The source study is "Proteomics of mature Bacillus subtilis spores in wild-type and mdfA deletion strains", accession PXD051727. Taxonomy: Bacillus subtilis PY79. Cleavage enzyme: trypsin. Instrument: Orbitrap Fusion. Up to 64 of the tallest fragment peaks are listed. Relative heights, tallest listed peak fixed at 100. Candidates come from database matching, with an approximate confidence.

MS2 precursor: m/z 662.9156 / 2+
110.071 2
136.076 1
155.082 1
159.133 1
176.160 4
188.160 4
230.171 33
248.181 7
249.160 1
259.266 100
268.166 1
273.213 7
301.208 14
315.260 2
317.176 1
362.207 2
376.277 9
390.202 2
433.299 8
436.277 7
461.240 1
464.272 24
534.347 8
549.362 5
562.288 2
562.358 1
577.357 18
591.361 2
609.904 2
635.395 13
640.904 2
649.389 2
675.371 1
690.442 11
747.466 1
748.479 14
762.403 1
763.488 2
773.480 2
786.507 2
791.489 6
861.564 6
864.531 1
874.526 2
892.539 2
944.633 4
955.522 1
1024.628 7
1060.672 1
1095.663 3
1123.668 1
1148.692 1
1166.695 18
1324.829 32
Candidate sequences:
- (+229.16)-AYILTTGK(+229.16) | 0.99
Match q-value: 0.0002
Species: Bacillus subtilis
Precursor neutral mass: 1323.817 Da
Residues the ladder does not order: none
Peak identities: [(136.08, "Y immonium"), (230.17, "intact tag"), (273.21, "a1"), (301.21, "b1"), (376.28, "y1"), (433.30, "y2"), (436.28, "a2"), (464.27, "b2"), (534.35, "y3"), (549.36, "a3"), (577.36, "b3"), (635.40, "y4"), (690.44, "b4"), (748.48, "y5"), (773.48, "b5-H2O"), (791.49, "b5"), (861.56, "y6"), (874.53, "b6-H2O"), (892.54, "b6"), (1024.63, "y7"), (1324.83, "precursor")]
Likely co-fragmented peptide: (+229.16)-C(+57.02)ATLSWK(+229.16) [z=2] - b2 461.24, b3 562.29, y2 562.36, y3 649.39, b4 675.37, b5 762.40